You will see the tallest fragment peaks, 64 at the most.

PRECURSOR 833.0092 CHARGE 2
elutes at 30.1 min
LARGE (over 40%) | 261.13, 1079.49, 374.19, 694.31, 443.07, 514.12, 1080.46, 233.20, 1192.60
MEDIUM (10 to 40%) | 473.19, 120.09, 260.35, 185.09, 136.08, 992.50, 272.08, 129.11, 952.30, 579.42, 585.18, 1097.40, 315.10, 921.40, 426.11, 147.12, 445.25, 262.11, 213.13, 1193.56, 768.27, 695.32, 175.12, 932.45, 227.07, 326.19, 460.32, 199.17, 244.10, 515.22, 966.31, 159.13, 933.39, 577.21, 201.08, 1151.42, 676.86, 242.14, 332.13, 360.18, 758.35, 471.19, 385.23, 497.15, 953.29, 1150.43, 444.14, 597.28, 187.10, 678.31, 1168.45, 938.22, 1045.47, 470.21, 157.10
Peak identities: [(147.12, "y1"), (460.32, "y4"), (597.28, "y5"), (694.31, "y6"), (921.40, "y8"), (992.50, "y9"), (1079.49, "y10"), (1192.60, "y11"), (261.13, "b2"), (374.19, "b3"), (473.19, "b4"), (242.14, "y2-H2O"), (233.20, "a2"), (445.25, "a4"), (120.09, "imm. F"), (695.32, "y6 iso1"), (1080.46, "y10 iso1"), (1193.56, "y11 iso1")]
Proposed sequence: LFIVLSANLPHSILK 99%
Intensity explained: 41% | Cleavages seen: 10 of 14 | From protein: RE70333p (cg1316, Q9VZE4) | Species: Drosophila melanogaster | Observed mass: 1664.004 Da | Stretches of unproven order: L1-F2, N8-L9, S12-L14

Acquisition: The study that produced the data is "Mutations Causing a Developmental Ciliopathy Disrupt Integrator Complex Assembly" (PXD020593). The study's record names Drosophila melanogaster and Homo sapiens. Conditions of this sample: strain: S2. The proteins underwent trypsin digestion. Run on Orbitrap Fusion. Fragments were measured at unit resolution, so match them within 0.5 m/z.